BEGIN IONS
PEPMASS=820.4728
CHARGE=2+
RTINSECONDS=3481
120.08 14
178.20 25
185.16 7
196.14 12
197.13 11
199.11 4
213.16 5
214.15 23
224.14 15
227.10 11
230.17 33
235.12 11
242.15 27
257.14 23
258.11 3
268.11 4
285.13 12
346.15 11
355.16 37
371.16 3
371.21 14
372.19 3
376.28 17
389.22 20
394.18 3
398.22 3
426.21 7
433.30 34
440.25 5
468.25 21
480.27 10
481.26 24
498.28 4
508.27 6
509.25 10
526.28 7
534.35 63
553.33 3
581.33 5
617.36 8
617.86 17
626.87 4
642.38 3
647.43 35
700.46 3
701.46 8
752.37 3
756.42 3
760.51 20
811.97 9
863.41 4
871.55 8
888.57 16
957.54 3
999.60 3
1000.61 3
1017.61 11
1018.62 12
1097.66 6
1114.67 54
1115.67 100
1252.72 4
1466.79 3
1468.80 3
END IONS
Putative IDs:
* QLFHPEQLITGK(tmt) (secure)
PTMs: a TMT 6/10/11-plex tag on K12; Precursor mass error: +0.9 ppm; Backbone bonds with an ion: 10 of 11; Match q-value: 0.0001; Stretches of unproven order: Q1-L2
Explained peaks:
imm(F): 120.08
int PE-CO: 199.11
a2: 214.15
b2-H2O: 224.14
int PE: 227.10
cleaved tag: 230.17
int HP: 235.12
b2: 242.15
int FH-CO: 257.14
int EQ: 258.11
int FH: 285.13
int PEQ: 355.16
b3-H2O: 371.21
b3-NH3: 372.19
y1: 376.28
b3: 389.22
int LFH: 398.22
y2: 433.30
int PEQL: 468.25
a4: 498.28
b4-H2O: 508.27
b4-NH3: 509.25
b4: 526.28
y3: 534.35
int PEQLI: 581.33
y9-H2O++: 617.36
y4: 647.43
b6: 752.37
y5: 760.51
b7-NH3: 863.41
y6-NH3: 871.55
y6: 888.57
y7-H2O: 999.60
y7-H2O iso1: 1000.61
y7: 1017.61
y7 iso1: 1018.62
y8: 1114.67

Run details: Species sampled: Mus musculus. Conditions of this sample: run type: fraction series; material: liver; genotype: Hlcs floxed; time: 24 h fasted; tmt mix: eGFP-injected control and iCre-injected Hlcs liver knockout; fraction: 4. Protein cleavage by trypsin. Fragmentation was carried out by HCD, with Orbitrap Fusion Lumos as the instrument.